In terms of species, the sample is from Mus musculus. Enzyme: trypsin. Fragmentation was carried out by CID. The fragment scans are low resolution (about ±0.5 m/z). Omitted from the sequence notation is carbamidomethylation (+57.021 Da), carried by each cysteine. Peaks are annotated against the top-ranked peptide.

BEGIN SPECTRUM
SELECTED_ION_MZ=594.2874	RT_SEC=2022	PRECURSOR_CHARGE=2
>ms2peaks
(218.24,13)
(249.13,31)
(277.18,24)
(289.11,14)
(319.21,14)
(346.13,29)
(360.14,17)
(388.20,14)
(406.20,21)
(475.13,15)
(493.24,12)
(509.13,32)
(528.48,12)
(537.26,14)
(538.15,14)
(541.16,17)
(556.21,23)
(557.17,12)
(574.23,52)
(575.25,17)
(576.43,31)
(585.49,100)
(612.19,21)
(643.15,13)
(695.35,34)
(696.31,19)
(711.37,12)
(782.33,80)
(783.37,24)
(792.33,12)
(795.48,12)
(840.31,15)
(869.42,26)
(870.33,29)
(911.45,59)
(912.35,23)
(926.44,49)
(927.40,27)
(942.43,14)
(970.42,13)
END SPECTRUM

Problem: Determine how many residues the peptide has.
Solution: 13 residues in total.

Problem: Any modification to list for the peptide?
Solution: Negative.

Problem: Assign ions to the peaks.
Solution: 218.24 y2 +AK | 289.11 y3 +A | 346.13 y4 +G | 509.13 y5 +Y | 695.35 y7 +VS | 782.33 y8 +S | 869.42 y9 +S | 926.44 y10 +G | 537.26 y11 2+ +F | 319.21 b4 | 406.20 b5 +S | 493.24 b6 +S | 970.42 b11 | 388.20 b5-H2O | 475.13 b6-H2O | 574.23 b7-H2O | 942.43 a11 | 585.49 precursor-H2O 2+ | 575.25 b7-H2O isotope | 696.31 y7 isotope | 783.37 y8 isotope | 927.40 y10 isotope

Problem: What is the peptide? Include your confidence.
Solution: GGFGSSVSYGAAK
Probability: 0.99

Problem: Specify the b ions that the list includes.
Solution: b4, b5, b6 and b11.

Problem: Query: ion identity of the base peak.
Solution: Ion: precursor-H2O 2+. m/z: 585.49. Corresponds to the whole peptide after loss of water.